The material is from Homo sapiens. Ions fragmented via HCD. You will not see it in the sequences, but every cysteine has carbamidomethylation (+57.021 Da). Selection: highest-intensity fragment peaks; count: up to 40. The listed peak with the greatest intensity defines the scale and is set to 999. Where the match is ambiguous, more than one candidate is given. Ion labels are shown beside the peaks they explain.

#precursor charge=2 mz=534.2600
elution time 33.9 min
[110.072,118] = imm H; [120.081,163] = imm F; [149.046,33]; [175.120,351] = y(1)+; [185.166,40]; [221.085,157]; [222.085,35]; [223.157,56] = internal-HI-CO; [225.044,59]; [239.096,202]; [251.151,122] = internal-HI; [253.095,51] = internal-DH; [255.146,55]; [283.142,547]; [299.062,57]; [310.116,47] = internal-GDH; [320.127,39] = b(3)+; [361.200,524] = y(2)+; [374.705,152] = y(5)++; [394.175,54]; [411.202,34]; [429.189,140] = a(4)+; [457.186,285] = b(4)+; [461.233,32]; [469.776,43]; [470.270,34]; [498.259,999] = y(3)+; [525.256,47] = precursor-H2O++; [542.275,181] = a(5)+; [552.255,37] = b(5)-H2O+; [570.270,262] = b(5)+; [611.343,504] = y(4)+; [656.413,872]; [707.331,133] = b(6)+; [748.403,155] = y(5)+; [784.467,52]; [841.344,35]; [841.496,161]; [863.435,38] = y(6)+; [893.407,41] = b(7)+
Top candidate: FGDHIHWR, 0.90
Mods: none
Source protein: Thioredoxin domain-containing protein 12 (TXNDC12, O95881)
Taxon: Homo sapiens
Observed mass: 1066.505 Da